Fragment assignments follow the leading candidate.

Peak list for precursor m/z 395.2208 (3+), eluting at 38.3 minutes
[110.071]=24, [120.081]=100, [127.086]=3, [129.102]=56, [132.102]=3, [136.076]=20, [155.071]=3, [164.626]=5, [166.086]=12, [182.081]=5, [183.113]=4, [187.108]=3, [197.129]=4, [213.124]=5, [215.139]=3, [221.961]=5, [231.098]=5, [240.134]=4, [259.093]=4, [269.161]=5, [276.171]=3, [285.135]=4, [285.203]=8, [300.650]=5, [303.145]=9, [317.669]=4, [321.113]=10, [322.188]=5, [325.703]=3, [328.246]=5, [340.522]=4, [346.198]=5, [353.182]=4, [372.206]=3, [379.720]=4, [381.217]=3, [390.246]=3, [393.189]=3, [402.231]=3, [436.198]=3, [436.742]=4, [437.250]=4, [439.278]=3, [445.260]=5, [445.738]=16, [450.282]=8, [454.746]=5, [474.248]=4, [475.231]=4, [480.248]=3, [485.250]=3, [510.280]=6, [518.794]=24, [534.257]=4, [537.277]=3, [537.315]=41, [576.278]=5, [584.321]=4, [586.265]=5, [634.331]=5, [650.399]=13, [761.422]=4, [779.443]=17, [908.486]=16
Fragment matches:
166.09 y1
322.19 y2
450.28 y3
537.32 y4
269.16 y4^2
650.40 y5
325.70 y5^2
779.44 y6
908.49 y7
454.75 y7^2
518.79 y8^2
346.20 y8^3
276.17 b2
534.26 b4
381.22 y6-H2O^2
445.74 y7-H2O^2
510.28 y8-NH3^2
231.10 internal EE-CO
259.09 internal EE
285.20 internal KR
120.08 Imm-F
Matches:
* FKEEISKRF, secure
Monoisotopic mass: 1182.6397 Da; Cleavages seen: 8 of 8; Protein match: Ubiquilin-1 (UBQLN1, Q9UMX0); Protein positions: 61-69; Order not shown by the fragments: none

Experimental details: Taxonomy: Homo sapiens. Conditions of this sample: extract: HLA-I bound peptides (immunoprecipitation). No digest: the peptides were measured without adding a protease. Run on Orbitrap Fusion Lumos, fragmented with HCD.